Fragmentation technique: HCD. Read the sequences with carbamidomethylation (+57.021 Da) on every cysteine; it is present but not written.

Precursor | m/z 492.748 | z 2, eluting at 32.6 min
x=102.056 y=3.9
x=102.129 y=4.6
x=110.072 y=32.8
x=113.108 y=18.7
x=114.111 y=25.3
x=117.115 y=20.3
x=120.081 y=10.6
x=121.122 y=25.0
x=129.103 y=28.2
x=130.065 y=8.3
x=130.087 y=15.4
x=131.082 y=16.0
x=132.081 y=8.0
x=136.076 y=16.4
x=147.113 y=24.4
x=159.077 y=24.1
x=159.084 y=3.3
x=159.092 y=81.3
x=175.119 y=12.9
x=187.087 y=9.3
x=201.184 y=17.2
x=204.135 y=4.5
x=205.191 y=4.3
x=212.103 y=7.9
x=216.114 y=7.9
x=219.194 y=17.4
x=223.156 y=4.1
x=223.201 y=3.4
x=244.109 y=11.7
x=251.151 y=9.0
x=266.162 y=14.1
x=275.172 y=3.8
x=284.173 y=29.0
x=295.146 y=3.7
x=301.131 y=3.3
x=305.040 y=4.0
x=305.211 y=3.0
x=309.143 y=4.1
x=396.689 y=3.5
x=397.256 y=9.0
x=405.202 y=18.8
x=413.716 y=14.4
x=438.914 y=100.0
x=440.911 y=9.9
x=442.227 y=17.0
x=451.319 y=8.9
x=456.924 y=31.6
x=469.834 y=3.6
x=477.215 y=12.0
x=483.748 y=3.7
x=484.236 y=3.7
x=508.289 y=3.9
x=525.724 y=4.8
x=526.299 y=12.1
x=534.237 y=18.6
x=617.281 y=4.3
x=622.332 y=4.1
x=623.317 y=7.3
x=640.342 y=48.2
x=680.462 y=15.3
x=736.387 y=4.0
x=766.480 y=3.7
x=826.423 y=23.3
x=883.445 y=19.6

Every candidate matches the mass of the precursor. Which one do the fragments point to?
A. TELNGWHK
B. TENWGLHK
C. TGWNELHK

C = TGWNELHK. Matches (b and y ions) = 4 for A, 5 for B and 10 for C.

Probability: 0.99
Fragment ions:
102.056: immonium E
110.072: immonium H
129.103: y1-H2O
130.087: y1-NH3
131.082: a2
147.113: y1
159.077: b2
159.092: immonium W
216.114: internal GW-CO
223.156: internal LH-CO
244.109: internal GW
251.151: internal LH
266.162: y2-H2O
284.173: y2
301.131: internal WN
397.256: y3
405.202: y6-NH3 2+
413.716: y6 2+
442.227: y7 2+
483.748: parent-H2O 2+
484.236: parent-NH3 2+
508.289: y4-H2O
526.299: y4
622.332: y5-H2O
623.317: y5-NH3
640.342: y5
826.423: y6
883.445: y7